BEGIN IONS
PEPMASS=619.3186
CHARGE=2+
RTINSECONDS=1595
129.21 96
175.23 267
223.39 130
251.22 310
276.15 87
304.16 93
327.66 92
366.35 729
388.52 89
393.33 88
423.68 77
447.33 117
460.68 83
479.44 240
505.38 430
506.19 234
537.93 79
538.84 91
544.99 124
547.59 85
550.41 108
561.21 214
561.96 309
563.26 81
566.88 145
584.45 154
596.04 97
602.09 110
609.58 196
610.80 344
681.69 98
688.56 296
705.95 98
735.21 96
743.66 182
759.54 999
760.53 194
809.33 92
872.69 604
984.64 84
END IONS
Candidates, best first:
* DLHLAAQQGER	very strong
Chemical formula: C51H84N18O18 | Calculated monoisotopic mass: 1236.6211 Da | Precursor error: +1.3 ppm | Share of listed intensity explained: 56% | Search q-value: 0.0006 | Stretches of unproven order: A6-E10
Fragment assignments:
175.23 y1
688.56 y6
759.54 y7
872.69 y8
505.38 y9++
561.96 y10++
366.35 b3
479.44 b4
550.41 b5
610.80 precursor-H2O++
760.53 y7 isotope

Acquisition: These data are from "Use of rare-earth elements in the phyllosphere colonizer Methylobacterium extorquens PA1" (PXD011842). Source species: Methylorubrum extorquens PA1. The sample: strain: PA1; material: bacterial cells. Cleavage enzyme: trypsin. The measurements used Orbitrap Fusion as the mass spectrometer and HCD for fragmentation. The fragment scans are low resolution (about ±0.5 m/z).